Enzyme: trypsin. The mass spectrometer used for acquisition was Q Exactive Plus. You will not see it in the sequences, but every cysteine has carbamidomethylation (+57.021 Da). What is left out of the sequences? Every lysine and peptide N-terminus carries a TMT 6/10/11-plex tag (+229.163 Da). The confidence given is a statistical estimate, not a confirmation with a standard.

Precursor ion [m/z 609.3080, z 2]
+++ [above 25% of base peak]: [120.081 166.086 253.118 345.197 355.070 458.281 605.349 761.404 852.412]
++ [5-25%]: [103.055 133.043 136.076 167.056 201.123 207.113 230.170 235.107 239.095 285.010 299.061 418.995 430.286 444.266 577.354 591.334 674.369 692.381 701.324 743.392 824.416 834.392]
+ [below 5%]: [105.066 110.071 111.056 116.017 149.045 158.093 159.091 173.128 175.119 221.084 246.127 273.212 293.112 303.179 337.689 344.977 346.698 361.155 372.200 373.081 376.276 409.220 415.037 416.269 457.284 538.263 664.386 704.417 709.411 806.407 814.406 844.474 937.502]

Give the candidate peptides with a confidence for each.
DLFSCISF 0.99

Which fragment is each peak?
- 166.086: y1
- 253.118: y2
- 345.197: b1
- 458.281: b2
- 605.349: b3
- 692.381: b4
- 852.412: b5
- 235.107: y2-H2O
- 674.369: b4-H2O
- 430.286: a2
- 577.354: a3
- 664.386: a4
- 824.416: a5
- 173.128: int. IS-CO
- 201.123: int. IS
- 361.155: int. SCI
- 120.081: F immonium
- 133.043: C(cam) immonium
- 230.170: intact tag

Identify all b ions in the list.
b1, b2, b3, b4 and b5.

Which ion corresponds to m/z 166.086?
What appears at m/z 166.086 is y1, namely the last residue (F), charge 1+.

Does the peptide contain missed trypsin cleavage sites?
Missed sites: 0.